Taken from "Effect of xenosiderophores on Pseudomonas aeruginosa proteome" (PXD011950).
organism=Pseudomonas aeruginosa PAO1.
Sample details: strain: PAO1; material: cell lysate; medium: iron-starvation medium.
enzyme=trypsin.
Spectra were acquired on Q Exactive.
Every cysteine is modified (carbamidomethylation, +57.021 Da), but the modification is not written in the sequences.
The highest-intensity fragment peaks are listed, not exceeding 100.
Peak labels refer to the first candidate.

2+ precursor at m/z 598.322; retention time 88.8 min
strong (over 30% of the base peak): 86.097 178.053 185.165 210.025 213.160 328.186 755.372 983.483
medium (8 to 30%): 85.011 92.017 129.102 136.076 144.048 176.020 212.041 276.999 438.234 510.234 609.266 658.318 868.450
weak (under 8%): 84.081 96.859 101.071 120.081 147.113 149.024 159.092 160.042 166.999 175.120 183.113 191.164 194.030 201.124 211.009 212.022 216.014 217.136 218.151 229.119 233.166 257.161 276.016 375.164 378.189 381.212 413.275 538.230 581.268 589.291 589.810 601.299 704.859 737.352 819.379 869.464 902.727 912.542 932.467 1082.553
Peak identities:
147.11,y1
218.15,y2
381.21,y3
438.23,y4
601.30,y5
658.32,y6
755.37,y7
378.19,y7²⁺
868.45,y8
983.48,y9
1082.55,y10
213.16,b2
328.19,b3
129.10,y1-H2O
201.12,y2-NH3
185.17,a2
589.81,parent-NH3²⁺
229.12,internal DL
375.16,internal PGYG
538.23,internal PGYGY
609.27,internal PGYGYA
84.08,K-NH3 immonium
86.10,L/I immonium
136.08,Y immonium
Ranked matches:
#1 LVDLPGYGYAK: 99%
Monoisotopic mass: 1194.6285 Da
Matched intensity: 64%